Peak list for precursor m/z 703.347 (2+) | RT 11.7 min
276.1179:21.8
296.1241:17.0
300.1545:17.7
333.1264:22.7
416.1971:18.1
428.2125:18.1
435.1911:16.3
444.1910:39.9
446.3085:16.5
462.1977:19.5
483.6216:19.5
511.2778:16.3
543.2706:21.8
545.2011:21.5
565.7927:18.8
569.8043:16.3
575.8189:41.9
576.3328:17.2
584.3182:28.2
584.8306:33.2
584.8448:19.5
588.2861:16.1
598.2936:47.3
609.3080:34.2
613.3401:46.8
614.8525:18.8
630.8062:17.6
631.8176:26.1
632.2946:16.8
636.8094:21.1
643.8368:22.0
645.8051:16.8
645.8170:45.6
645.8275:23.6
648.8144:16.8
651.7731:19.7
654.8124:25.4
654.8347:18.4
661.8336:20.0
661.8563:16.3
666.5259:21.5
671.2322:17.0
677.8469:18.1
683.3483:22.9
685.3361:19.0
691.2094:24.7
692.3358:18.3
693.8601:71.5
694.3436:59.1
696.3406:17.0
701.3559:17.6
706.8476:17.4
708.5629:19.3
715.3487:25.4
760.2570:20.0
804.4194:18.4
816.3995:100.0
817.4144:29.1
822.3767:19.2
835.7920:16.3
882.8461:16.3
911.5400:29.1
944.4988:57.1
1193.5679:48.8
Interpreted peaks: {"300.1545": "y3 +SPP", "428.2125": "y4 +Q", "584.3182": "y5 +R", "715.3487": "y6 +M", "816.3995": "y7 +T", "944.4988": "y8 +K", "565.7927": "y9(2+) +W", "609.3080": "y10(2+) +S", "276.1179": "b3 +STS", "462.1977": "b4 +W", "822.3767": "b7 +KTM", "1193.5679": "b10 +RQS", "645.8170": "b11(2+) +P", "444.1910": "b4-H2O", "588.2861": "b10-H2O(2+)", "636.8094": "b11-H2O(2+)", "694.3436": "parent-H2O(2+)"}
Peptide matches:
1) STSWKTMRQSPP, 0.99
Elemental formula: C60H96N18O19S
Calculated mass: 1404.6820 Da
Explained intensity: 36%
Bond coverage: 10 of 11
Source protein: Ferroptosis suppressor protein 1 (Aifm2, Q8BUE4)
Residues: 362-373
Organism: Mus musculus

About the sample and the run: The sample was sourced from Mus musculus. Sample conditions: material: kidney; extract: endogenous peptide extract. Data were acquired on peptides that had not been treated with a protease. Measurements were performed with timsTOF HT as the instrument.